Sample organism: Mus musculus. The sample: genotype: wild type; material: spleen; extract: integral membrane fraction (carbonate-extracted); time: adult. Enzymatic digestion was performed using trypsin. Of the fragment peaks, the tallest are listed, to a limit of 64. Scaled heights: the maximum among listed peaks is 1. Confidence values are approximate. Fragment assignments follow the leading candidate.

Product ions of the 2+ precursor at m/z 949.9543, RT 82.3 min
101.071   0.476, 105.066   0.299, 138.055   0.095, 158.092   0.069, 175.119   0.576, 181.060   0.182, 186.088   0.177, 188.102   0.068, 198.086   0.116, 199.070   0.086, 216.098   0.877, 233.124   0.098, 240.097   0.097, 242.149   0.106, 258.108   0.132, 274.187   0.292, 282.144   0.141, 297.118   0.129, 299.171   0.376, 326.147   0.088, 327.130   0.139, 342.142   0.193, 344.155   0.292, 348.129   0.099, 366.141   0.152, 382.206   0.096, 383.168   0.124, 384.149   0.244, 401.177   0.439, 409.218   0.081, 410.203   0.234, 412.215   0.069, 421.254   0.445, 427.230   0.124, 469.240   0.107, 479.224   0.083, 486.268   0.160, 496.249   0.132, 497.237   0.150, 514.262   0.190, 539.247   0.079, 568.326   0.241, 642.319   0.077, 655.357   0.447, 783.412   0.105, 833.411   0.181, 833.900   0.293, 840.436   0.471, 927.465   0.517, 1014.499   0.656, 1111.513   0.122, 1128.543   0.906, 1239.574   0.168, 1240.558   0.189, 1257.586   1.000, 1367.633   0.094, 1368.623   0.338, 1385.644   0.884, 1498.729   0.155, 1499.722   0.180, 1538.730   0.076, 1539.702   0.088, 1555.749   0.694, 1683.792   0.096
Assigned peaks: 175.119 [y(1)+ +R], 274.187 [y(2)+ +V], 421.254 [y(3)+ +F], 568.326 [y(4)+ +F], 655.357 [y(5)+ +S], 783.412 [y(6)+ +Q], 840.436 [y(7)+ +G], 927.465 [y(8)+ +S], 1014.499 [y(9)+ +S], 1128.543 [y(10)+ +N], 1257.586 [y(11)+ +E], 1385.644 [y(12)+ +Q], 1498.729 [y(13)+ +L], 1555.749 [y(14)+ +G], 216.098 [b(2)+ +SQ], 344.155 [b(3)+ +Q], 401.177 [b(4)+ +G], 514.262 [b(5)+ +L], 642.319 [b(6)+ +Q], 158.092 [y(1)-NH3+], 1111.513 [y(10)-NH3+], 1239.574 [y(11)-H2O+], 1240.558 [y(11)-NH3+], 1367.633 [y(12)-H2O+], 1368.623 [y(12)-NH3+], 1538.730 [y(14)-NH3+], 833.900 [y(15)-NH3++], 198.086 [b(2)-H2O+], 199.070 [b(2)-NH3+], 326.147 [b(3)-H2O+], 327.130 [b(3)-NH3+], 383.168 [b(4)-H2O+], 384.149 [b(4)-NH3+], 496.249 [b(5)-H2O+], 497.237 [b(5)-NH3+], 188.102 [a(2)+], 486.268 [a(5)+], 186.088 [int(QG)], 240.097 [int(QE-H2O)], 242.149 [int(LQ)], 258.108 [int(QE)], 299.171 [int(QGL)], 427.230 [int(QQGL)], 101.071 [Imm-Q], 1499.722 [y(13)+ isotope]
Best hit: SQQGLQENSSGQSFFVR (99%)
Modifications: none | Formula: C80H123N25O29 | Calculated mass: 1897.8919 Da | Mass error: +1.2 ppm | Cleavages seen: 15 of 16 | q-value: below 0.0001 | Source protein: B-cell receptor CD22 (Cd22, P35329) | Taxon: Mus musculus | Neutral mass: 1897.894 Da | Order not fixed by the main ion series: S1-Q2